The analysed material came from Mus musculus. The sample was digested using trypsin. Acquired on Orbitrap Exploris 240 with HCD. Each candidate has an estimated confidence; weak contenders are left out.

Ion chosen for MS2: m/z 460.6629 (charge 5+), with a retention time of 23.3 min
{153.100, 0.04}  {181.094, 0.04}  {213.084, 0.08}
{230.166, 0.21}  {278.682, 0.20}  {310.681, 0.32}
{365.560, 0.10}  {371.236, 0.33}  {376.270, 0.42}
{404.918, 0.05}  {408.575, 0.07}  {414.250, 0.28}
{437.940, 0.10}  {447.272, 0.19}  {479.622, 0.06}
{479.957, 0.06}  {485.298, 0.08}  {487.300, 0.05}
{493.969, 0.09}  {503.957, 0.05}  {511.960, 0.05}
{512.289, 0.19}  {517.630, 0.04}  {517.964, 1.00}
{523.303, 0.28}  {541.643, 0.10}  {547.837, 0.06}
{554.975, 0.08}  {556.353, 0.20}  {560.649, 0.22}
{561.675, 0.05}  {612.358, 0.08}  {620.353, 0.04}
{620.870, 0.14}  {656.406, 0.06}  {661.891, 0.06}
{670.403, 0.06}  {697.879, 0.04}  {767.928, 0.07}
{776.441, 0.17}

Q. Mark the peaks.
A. [(376.270, "y1 +K(tmt)"), (523.303, "y2 +M(ox)"), (620.353, "y3 +P"), (310.681, "y3++"), (556.353, "b5++"), (371.236, "b5+++"), (620.870, "b6++ +E"), (414.250, "b6+++"), (670.403, "b7++ +V"), (447.272, "b7+++"), (479.622, "b8+++ +P"), (776.441, "b9++ +D"), (517.964, "b9+++"), (541.643, "b10+++ +A"), (560.649, "b11+++ +G"), (278.682, "y3-CH4SO++"), (547.837, "b5-NH3++"), (612.358, "b6-NH3++"), (661.891, "b7-NH3++"), (767.928, "b9-NH3++"), (213.084, "int PD"), (230.166, "cleaved tag"), (479.957, "b8+++ isotope")]

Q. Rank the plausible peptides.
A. (tmt)-RK(tmt)RPDEVPDAGPM(ox)K(tmt)
Match confidence: high
Alternatives: n/a

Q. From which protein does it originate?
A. Isoform 3 of Neuroplastin (Nptn, P97300-3), residues 246 to 259.

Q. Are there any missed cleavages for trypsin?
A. Missed cleavage count: 2; located after R1 and K2.

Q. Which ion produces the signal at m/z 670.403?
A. m/z 670.403 is identified as b7++, representing the first 7 residues (RKRPDEV), charge 2+.